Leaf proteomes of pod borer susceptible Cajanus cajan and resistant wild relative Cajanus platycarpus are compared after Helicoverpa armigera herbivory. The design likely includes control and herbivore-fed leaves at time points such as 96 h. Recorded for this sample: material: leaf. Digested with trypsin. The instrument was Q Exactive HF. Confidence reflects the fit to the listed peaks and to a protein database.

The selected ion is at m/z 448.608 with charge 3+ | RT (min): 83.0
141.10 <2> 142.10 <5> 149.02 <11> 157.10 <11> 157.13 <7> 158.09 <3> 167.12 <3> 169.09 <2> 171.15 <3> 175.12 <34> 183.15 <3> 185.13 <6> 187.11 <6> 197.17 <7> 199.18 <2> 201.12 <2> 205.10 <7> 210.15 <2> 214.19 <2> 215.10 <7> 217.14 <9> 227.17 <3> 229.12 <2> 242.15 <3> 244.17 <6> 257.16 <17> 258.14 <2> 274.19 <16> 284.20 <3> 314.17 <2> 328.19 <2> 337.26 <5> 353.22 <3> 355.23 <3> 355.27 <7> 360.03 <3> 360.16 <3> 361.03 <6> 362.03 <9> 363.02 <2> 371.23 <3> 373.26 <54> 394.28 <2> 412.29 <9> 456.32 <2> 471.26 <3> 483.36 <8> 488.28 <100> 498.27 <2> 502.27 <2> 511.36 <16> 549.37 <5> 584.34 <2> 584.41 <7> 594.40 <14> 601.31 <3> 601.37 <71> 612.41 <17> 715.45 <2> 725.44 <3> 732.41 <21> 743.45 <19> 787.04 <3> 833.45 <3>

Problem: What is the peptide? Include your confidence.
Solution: KLLGVTMLDVVR (prob. 0.99)

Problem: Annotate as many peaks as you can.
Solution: 157.10 [internal-GV] | 158.09 [y1-NH3+] | 175.12 [y1+] | 187.11 [internal-DV-CO] | 199.18 [internal-LL-CO] | 201.12 [internal-VT] | 214.19 [a2+] | 215.10 [internal-DV] | 227.17 [internal-LL] | 229.12 [internal-LD] | 257.16 [y2-NH3+] | 258.14 [internal-GVT] | 274.19 [y2+] | 284.20 [internal-LLG] | 314.17 [internal-DVV] | 328.19 [internal-LDV] | 337.26 [b3-H2O+] | 355.27 [b3+] | 360.16 [internal-MLD] | 371.23 [internal-LGVT] | 373.26 [y3+] | 394.28 [b4-H2O+] | 412.29 [b4+] | 471.26 [y4-NH3+] | 483.36 [a5+] | 488.28 [y4+] | 511.36 [b5+] | 584.34 [y5-NH3+] | 584.41 [a6+] | 594.40 [b6-H2O+] | 601.37 [y5+] | 612.41 [b6+] | 715.45 [a7+] | 725.44 [b7-H2O+] | 732.41 [y6+] | 743.45 [b7+] | 833.45 [y7+]

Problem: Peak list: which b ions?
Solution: b3, b4, b5, b6 and b7.

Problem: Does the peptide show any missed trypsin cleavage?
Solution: 1 found, after K1.